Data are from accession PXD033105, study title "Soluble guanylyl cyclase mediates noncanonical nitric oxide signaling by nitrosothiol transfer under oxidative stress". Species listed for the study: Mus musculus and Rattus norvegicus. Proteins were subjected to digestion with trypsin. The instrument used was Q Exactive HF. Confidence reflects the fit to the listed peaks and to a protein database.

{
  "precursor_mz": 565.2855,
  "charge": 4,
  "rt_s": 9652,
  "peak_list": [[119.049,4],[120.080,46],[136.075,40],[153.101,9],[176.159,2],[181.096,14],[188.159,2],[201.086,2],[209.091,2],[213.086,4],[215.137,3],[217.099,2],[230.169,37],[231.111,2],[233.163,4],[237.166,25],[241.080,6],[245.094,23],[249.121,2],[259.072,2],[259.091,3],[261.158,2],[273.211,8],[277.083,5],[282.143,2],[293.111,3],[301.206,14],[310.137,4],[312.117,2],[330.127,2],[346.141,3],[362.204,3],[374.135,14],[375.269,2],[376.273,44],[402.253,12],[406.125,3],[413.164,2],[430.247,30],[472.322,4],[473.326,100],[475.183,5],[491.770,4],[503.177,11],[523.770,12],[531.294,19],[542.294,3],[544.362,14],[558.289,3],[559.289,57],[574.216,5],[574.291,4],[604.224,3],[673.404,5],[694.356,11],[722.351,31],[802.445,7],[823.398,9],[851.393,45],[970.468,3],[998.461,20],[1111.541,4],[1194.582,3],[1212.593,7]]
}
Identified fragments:
* 376.273 = y1
* 473.326 = y2
* 237.166 = y2^2
* 544.362 = y3
* 673.404 = y4
* 802.445 = y5
* 523.770 = y7^2
* 574.291 = y8^2
* 301.206 = b1
* 430.247 = b2
* 559.289 = b3
* 722.351 = b4
* 851.393 = b5
* 998.461 = b6
* 1111.541 = b7
* 1212.593 = b8
* 491.770 = y7-CH4SO^2
* 542.294 = y8-CH4SO^2
* 1194.582 = b8-H2O
* 273.211 = a1
* 402.253 = a2
* 531.294 = a3
* 694.356 = a4
* 823.398 = a5
* 970.468 = a6
* 201.086 = int(EA)
* 215.137 = int(LT)
* 217.099 = int(PM(+15.99)-CO)
* 233.163 = int(FL-CO)
* 241.080 = int(EE-H2O)
* 245.094 = int(PM(+15.99))
* 259.072 = int(M(+15.99)E-H2O)
* 259.091 = int(EE)
* 261.158 = int(FL)
* 277.083 = int(M(+15.99)E)
* 293.111 = int(EY)
* 312.117 = int(EEA-H2O)
* 330.127 = int(EEA)
* 346.141 = int(TPM(+15.99))
* 362.204 = int(FLT)
* 374.135 = int(PM(+15.99)E)
* 406.125 = int(M(+15.99)EE)
* 475.183 = int(TPM(+15.99)E)
* 503.177 = int(PM(+15.99)EE)
* 574.216 = int(PM(+15.99)EEA)
* 120.080 = imm. F
* 136.075 = imm. Y
* 230.169 = tag ion
Rank 1: (+229.16)-AEEYEFLTPM(+15.99)EEAPK(+229.16)
Confidence in the match: 0.99
Modifications: a TMT 6/10/11-plex tag on the N-terminus, oxidation on M10 and a TMT 6/10/11-plex tag on K15; Formula: C96[13C]8H158N18[15N]2O33S; Error: -4.5 ppm; Share of listed intensity explained: 92%; Protein match: Rho GDP-dissociation inhibitor 1 (Arhgdia, Q99PT1); Location: 153-167; Measured neutral mass: 2257.113 Da